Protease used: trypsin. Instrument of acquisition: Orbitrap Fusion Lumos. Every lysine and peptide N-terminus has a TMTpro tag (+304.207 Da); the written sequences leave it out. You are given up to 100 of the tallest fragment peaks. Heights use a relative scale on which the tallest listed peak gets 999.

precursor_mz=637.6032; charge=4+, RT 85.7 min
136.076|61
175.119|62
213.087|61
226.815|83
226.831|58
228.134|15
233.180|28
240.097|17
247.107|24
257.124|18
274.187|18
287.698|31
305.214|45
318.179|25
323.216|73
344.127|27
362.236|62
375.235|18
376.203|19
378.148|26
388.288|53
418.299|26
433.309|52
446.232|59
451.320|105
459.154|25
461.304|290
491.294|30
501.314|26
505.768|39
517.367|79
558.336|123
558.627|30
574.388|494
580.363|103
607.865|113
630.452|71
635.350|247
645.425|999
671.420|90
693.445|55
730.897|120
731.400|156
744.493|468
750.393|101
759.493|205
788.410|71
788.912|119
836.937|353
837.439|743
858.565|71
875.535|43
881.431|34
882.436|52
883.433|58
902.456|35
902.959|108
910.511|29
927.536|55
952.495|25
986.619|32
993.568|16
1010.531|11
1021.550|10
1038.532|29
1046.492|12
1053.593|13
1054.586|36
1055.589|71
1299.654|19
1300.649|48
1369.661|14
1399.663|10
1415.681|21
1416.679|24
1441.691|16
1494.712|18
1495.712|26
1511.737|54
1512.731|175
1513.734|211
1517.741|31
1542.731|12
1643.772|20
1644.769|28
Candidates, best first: {"GVLAVMPDMDKFPYTVR": "99%"}
Modified residues: only the fixed ones
Molecular formula: C104[13C]14H189N23[15N]4O30S2
Precursor mass error: -1.9 ppm
Cleavages seen: 13 of 16
Precursor neutral mass: 2546.384 Da
Residues the ladder does not order: M9-D10, K11-F12, P13-Y14
Peak annotations:
b4+: 645.425
b3+: 574.388
b5+: 744.493
y11++: 836.937
b2+: 461.304
y5+: 635.350
y9++ 13C: 731.400
y9++: 730.897
y10++ 13C: 788.912
y7++: 607.865
y10++: 788.410
b1+: 362.236
y1+: 175.119
imm. Y: 136.076
int. PD: 213.087
a2+: 433.309
cleaved tag: 305.214
b6+: 875.535
y12++: 902.456
int. MPD: 344.127
int. PDMD: 459.154
y5++: 318.179
y2+: 274.187
y3+: 375.235
Looks chimeric with: LVLEVQQQLGGGIVR [z=3] - y5+ 501.314, b2+ 517.367, y6+ 558.336, b3+ 630.452, y7+ 671.420, b4+ 759.493, b5+ 858.565, y9+ 927.536, b6+ 986.619, y10+ 1055.589